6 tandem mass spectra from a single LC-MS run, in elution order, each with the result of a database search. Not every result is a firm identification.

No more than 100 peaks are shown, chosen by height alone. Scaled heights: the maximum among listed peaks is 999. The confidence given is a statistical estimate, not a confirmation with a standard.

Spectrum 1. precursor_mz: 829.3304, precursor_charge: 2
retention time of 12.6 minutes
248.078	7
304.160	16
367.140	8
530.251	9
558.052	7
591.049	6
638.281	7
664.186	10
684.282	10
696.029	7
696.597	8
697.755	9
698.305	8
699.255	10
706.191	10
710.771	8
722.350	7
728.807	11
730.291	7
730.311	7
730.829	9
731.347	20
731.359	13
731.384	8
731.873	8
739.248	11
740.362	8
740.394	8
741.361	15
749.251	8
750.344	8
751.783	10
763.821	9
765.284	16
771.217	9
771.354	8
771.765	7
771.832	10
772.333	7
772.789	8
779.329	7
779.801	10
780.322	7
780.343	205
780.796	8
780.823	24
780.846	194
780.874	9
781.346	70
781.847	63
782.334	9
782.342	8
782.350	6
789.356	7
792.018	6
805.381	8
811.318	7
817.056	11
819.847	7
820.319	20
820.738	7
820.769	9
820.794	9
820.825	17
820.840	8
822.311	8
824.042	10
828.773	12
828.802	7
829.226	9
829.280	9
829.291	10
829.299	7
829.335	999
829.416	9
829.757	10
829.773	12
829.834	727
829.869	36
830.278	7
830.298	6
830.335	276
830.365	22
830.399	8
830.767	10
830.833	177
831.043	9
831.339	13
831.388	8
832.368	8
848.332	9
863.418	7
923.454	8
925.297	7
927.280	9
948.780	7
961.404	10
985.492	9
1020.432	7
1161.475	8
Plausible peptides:
* KRS(ph)WGHES(ph)PEER: 99%
Precursor mass error: +0.9 ppm
Explained intensity: 45%
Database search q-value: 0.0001
Source protein: G patch domain-containing protein 8 (GPATCH8, Q9UKJ3)
Position in protein: 1007-1018
Residues whose order the peaks leave open: R2-W4, G5-H6, P9-E10, E11-R12
Ion assignments: 304.160 -> y2+ | 530.251 -> y4+ | 765.284 -> y11++ | 638.281 -> b4+ | 832.368 -> b6+ | 961.404 -> b7+ | 863.418 -> b7-H3PO4+ | 780.343 -> precursor-H3PO4++ | 820.319 -> precursor-H2O++ | 829.335 -> precursor++ | 780.846 -> precursor-H3PO4++ isotope | 781.346 -> precursor-H3PO4++ 2nd isotope | 781.847 -> precursor-H3PO4++ 3rd isotope

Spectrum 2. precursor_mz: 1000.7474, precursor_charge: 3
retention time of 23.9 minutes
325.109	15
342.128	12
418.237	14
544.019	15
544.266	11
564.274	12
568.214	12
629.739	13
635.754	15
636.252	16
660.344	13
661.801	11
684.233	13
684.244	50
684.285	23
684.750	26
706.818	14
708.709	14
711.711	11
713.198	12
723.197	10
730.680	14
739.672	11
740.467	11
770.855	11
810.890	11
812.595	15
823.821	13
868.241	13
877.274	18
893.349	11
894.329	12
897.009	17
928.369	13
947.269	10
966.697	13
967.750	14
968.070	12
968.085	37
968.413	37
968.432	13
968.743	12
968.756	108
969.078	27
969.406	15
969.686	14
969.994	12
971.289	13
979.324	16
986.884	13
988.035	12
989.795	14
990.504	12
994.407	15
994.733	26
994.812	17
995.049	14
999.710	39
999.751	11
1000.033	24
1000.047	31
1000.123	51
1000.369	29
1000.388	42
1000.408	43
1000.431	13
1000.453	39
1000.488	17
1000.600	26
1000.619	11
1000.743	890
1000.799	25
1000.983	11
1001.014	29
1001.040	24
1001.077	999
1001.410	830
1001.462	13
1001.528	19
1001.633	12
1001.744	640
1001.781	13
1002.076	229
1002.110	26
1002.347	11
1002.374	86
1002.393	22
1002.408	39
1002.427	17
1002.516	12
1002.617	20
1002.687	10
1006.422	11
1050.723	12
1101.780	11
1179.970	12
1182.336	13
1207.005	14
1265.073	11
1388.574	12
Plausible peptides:
* TS(ph)PADHGGSVGSESGGS(ph)AVDSVAGEHSVSGR: 15%
* TS(ph)PADHGGSVGSES(ph)GGSAVDSVAGEHSVSGR: 10%
* TS(ph)PADHGGSVGS(ph)ESGGSAVDSVAGEHSVSGR: 10%
* TS(ph)PADHGGSVGSESGGSAVDS(ph)VAGEHSVSGR: 5%
The peaks do not settle the modification site.
Ion assignments under the best match: 418.237 -> y4+ | 1006.422 -> y21++ | 1002.393 -> b22-H3PO4++ | 968.085 -> precursor-H3PO4+++ | 995.049 -> precursor-NH3+++ | 1000.743 -> precursor+++ | 968.413 -> precursor-H3PO4+++ isotope | 968.743 -> precursor-H3PO4+++ 2nd isotope | 968.756 -> precursor-H3PO4+++ 2nd isotope | 969.078 -> precursor-H3PO4+++ 3rd isotope

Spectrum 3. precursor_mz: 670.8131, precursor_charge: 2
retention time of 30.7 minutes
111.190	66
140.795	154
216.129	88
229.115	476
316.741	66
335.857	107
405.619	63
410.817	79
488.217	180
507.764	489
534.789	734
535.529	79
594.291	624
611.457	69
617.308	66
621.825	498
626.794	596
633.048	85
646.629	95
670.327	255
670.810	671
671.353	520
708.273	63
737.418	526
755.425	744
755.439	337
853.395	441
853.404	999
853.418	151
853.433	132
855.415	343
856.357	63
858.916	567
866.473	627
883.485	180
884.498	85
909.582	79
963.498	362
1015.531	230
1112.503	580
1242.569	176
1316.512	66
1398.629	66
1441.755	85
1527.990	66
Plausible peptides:
* VEMQPTELVS(ph)K: 90%
Precursor mass error: +1.6 ppm
Explained intensity: 37%
Source protein: Band 4.1-like protein 2 (EPB41L2, O43491)
Position in protein: 161-171
Residues whose order the peaks leave open: V1-E2, M3-Q4, P5-K11
Ion assignments: 853.404 -> y7+ | 1112.503 -> y9+ | 229.115 -> b2+ | 488.217 -> b4+ | 755.425 -> y7-H3PO4+ | 883.485 -> y8-H3PO4+ | 507.764 -> y9-H3PO4++ | 621.825 -> precursor-H3PO4++ | 670.810 -> precursor++

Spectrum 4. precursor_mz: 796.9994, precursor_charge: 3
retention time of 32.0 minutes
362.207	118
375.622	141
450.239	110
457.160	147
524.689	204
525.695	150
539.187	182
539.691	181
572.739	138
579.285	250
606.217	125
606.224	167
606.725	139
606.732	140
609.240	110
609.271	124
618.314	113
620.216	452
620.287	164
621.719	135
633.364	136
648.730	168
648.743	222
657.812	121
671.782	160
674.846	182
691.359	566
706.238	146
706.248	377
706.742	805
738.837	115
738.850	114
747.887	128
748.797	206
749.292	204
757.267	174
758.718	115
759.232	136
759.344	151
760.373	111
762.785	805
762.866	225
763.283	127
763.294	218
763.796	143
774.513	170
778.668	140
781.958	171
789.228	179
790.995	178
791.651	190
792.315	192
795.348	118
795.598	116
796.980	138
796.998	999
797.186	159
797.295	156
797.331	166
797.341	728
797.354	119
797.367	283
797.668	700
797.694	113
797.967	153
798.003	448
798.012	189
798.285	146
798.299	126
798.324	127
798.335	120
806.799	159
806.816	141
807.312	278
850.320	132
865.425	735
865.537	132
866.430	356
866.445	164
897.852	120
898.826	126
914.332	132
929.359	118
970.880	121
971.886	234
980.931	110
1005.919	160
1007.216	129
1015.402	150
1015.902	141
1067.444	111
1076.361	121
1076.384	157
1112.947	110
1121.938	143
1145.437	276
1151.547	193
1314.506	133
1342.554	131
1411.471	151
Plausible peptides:
* KHSSDDY(ph)YYGDISSLESSQK: 85%
* KHSSDDYY(ph)YGDISSLESSQK: 10%
The peaks do not settle the modification site.
Precursor mass error: -1.3 ppm
Explained intensity: 32%
Source protein: HMG domain-containing protein 4 (HMGXB4, Q9UGU5)
Position in protein: 77-96
Residues whose order the peaks leave open: K1-Y7, L15-E16, S18-Q19
Ion assignments under the best match: 362.207 -> y3+ | 691.359 -> y6+ | 865.425 -> y8+ | 738.850 -> y13++ | 457.160 -> b7++ | 1076.361 -> b8+ | 620.216 -> b9++ | 648.730 -> b10++ | 1411.471 -> b11+ | 706.248 -> b11++ | 762.785 -> b12++ | 970.880 -> b16++ | 1121.938 -> b19++ | 760.373 -> y7-H2O+ | 897.852 -> b15-NH3++ | 1112.947 -> b19-H2O++ | 790.995 -> precursor-H2O+++ | 796.998 -> precursor+++ | 763.283 -> b12++ isotope | 763.294 -> b12++ isotope | 763.796 -> b12++ 2nd isotope | 797.331 -> precursor+++ isotope | 866.430 -> y8+ isotope

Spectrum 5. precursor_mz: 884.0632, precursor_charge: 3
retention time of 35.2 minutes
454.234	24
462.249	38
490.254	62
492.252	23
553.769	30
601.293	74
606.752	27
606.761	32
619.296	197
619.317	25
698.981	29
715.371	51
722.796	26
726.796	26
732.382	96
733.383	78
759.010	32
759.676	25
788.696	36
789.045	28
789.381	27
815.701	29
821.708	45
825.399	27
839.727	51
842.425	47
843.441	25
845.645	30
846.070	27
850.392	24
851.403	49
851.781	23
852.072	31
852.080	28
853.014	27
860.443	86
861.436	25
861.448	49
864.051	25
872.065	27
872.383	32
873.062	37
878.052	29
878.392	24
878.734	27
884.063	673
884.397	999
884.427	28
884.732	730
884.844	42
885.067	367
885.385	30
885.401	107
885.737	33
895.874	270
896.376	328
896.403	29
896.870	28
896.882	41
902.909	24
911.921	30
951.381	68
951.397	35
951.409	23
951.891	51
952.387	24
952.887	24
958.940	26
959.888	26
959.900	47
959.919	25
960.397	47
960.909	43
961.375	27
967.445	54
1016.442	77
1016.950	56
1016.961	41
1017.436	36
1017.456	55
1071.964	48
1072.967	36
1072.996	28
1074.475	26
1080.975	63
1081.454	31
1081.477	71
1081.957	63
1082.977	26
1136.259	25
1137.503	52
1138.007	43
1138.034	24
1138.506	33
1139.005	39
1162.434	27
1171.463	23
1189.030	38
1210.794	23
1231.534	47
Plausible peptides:
* STSTLEIQPSRAS(ph)PTS(ph)DIESVER: 55%
* STSTLEIQPSRAS(ph)PT(ph)SDIESVER: 25%
The peaks do not settle the modification site.
Ion assignments under the best match: 619.317 -> y5+ | 606.761 -> y10++ | 895.874 -> y15++ | 1080.975 -> y18++ | 1137.503 -> y19++ | 1231.534 -> y21++ | 490.254 -> b5+ | 619.296 -> b6+ | 732.382 -> b7+ | 860.443 -> b8+ | 959.900 -> b17++ | 1016.442 -> b18++ | 601.293 -> y5-H2O+ | 715.371 -> y6-NH3+ | 951.397 -> y16-NH3++ | 842.425 -> b8-H2O+ | 951.381 -> b17-NH3++ | 967.445 -> b18-H3PO4++ | 1071.964 -> b19-H2O++ | 851.403 -> precursor-H3PO4+++ | 878.052 -> precursor-H2O+++ | 884.063 -> precursor+++ | 733.383 -> b7+ isotope | 861.448 -> b8+ isotope | 878.392 -> precursor-H2O+++ isotope | 878.734 -> precursor-H2O+++ 2nd isotope | 884.397 -> precursor+++ isotope | 884.732 -> precursor+++ 2nd isotope | 885.067 -> precursor+++ 3rd isotope | 896.376 -> y15++ isotope | 896.870 -> y15++ 2nd isotope | 896.882 -> y15++ 2nd isotope | 951.891 -> y16-NH3++ isotope | 952.387 -> y16-NH3++ 2nd isotope | 952.887 -> y16-NH3++ 3rd isotope | 960.397 -> b17++ isotope | 1016.950 -> b18++ isotope | 1017.456 -> b18++ 2nd isotope | 1081.477 -> y18++ isotope | 1138.007 -> y19++ isotope | 1138.506 -> y19++ 2nd isotope | 1139.005 -> y19++ 3rd isotope

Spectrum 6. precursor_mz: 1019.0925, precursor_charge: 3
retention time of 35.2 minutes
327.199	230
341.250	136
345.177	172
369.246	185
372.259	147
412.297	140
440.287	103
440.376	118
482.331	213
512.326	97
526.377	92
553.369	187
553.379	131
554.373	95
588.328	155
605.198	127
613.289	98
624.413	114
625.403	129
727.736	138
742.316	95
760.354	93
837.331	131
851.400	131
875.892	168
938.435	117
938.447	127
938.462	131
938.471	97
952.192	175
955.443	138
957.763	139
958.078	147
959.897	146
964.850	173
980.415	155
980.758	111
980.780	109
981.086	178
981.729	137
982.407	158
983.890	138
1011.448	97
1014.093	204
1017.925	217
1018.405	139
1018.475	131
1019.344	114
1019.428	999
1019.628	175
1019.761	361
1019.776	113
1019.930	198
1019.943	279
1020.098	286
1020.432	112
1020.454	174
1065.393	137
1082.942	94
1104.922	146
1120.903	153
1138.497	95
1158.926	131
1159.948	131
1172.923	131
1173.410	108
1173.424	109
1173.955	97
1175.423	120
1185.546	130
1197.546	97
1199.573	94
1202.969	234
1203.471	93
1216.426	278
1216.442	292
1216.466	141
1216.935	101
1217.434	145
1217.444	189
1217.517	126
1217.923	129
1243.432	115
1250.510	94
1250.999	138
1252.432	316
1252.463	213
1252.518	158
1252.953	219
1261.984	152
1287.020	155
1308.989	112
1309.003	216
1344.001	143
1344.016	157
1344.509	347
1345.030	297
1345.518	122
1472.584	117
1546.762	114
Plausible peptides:
* LAALALASSENSSS(ph)T(ph)PEEC(cam)EEMSEKPK: 25%
* LAALALASSENSS(ph)ST(ph)PEEC(cam)EEMSEKPK: 15%
* LAALALASSENS(ph)SST(ph)PEEC(cam)EEMSEKPK: 15%
* LAALALASSENSS(ph)S(ph)TPEEC(cam)EEMSEKPK: 10%
The peaks do not settle the modification site.
Ion assignments under the best match: 372.259 -> y3+ | 588.328 -> y5+ | 837.331 -> y13++ | 1172.923 -> y19++ | 1216.426 -> y20++ | 1344.016 -> y23++ | 369.246 -> b4+ | 440.287 -> b5+ | 553.369 -> b6+ | 624.413 -> b7+ | 1120.903 -> y18-NH3++ | 1202.969 -> y21-H3PO4++ | 1243.432 -> y21-NH3++ | 554.373 -> b6+ isotope | 1173.424 -> y19++ isotope | 1203.471 -> y21-H3PO4++ isotope | 1216.935 -> y20++ isotope | 1217.434 -> y20++ 2nd isotope | 1217.444 -> y20++ 2nd isotope | 1344.509 -> y23++ isotope

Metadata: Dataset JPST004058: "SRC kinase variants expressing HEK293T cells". Sample source (organism): Homo sapiens. Experimental condition: strain: HEK293T; material: cell lysate; extract: TiO2 phosphopeptide enrichment; genotype: GFP only (control). Proteolytic enzyme: trypsin.